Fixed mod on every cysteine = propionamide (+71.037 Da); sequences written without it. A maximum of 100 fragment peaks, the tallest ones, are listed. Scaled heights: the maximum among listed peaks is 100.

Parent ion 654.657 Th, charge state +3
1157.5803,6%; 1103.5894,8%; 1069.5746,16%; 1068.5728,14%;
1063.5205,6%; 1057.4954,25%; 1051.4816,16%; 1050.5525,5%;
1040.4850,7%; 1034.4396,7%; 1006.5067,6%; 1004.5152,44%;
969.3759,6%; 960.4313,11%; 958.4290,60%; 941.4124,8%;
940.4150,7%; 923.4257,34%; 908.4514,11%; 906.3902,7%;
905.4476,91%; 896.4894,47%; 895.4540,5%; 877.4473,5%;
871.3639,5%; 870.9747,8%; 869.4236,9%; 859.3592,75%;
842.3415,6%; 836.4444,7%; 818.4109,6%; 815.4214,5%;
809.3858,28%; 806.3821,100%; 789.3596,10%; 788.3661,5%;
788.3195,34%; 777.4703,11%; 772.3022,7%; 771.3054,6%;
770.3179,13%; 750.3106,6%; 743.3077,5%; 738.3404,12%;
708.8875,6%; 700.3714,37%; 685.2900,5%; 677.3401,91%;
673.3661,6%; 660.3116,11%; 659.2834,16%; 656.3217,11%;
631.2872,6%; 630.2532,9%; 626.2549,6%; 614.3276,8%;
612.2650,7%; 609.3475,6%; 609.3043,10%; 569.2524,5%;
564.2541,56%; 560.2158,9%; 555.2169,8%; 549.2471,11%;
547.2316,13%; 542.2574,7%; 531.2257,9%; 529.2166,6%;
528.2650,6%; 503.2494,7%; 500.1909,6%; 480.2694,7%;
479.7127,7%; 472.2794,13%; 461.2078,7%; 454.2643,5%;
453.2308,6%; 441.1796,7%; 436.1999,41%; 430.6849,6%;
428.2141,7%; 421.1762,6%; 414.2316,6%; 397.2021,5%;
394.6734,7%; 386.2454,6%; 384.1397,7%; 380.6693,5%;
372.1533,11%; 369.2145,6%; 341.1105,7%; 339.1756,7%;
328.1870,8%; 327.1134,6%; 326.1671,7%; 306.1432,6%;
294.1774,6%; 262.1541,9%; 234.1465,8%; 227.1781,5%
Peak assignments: [(262.15, "y2"), (328.19, "int(VVE)"), (339.18, "y5(2+)"), (372.15, "int(EGGQ)"), (428.21, "int(QEAV)"), (436.20, "y3"), (453.23, "y7(2+)"), (531.23, "b6"), (547.23, "y4-NH3"), (564.25, "y4"), (631.29, "a7"), (659.28, "b7"), (660.31, "y5-NH3"), (677.34, "y5"), (770.32, "b8-H2O"), (771.31, "b8-NH3"), (788.32, "b8"), (788.37, "y6-H2O"), (789.36, "y6-NH3"), (806.38, "y6"), (842.34, "b9-NH3"), (859.36, "b9"), (905.45, "y7"), (923.43, "y17-NH3(2+)"), (940.42, "b10-H2O"), (941.41, "b10-NH3"), (958.43, "b10"), (1004.52, "y8"), (1040.49, "b11-NH3"), (1057.50, "b11"), (1103.59, "y9"), (1157.58, "y10-NH3")]
What it could be:
  VGMEGGQEAVVVELQCSR - confident, 99%
Mods: only the fixed ones
Matched intensity: 58%
Precursor neutral mass: 1960.949 Da
Stretches of unproven order: V1-G6, S17-R18
Another precursor seems to contribute: LQTAPVPMPDLK, charge 2, m/z 655.36; its peaks: b4 414.23, y4 472.28, y6 700.37, y8 896.49, y10 1068.57

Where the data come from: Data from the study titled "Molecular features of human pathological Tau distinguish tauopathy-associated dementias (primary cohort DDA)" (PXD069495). The biological source of the sample is Homo sapiens. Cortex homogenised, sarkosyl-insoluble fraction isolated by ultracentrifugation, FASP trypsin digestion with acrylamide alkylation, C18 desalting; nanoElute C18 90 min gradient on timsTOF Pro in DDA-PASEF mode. Experimental condition: material: cerebral cortex; clinical group: chronic traumatic encephalopathy; extract: sarkosyl-insoluble fraction. Digestion was done with trypsin. These spectra were measured on timsTOF Pro.